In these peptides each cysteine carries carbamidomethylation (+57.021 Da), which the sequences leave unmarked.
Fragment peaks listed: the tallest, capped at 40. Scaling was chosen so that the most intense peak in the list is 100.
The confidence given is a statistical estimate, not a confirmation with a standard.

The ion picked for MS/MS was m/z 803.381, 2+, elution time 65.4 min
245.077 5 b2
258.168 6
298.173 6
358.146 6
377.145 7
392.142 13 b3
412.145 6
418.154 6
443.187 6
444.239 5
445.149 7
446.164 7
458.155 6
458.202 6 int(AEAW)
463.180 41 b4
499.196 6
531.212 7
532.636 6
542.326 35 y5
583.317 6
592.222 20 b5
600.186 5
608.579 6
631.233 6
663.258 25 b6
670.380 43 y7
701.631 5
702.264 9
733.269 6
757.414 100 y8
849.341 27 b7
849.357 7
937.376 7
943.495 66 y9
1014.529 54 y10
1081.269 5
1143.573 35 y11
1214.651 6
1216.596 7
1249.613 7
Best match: DEFAEAWSGAPQGLK
Confidence: almost certain, 99%
Mods: none; Chemical formula: C72H104N18O24; Theoretical neutral mass: 1604.7471 Da; Share of listed intensity explained: 74%; Bonds covered: 8 of 14; Protein: NACHT, LRR and PYD domains-containing protein 5 (NLRP5, Q647I9); Protein positions: 647-661; Taxon: Bos taurus

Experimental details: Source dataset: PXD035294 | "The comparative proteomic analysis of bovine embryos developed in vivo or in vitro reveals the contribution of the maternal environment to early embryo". Derived from Bos taurus. Enzyme: trypsin. The measurements were made on timsTOF.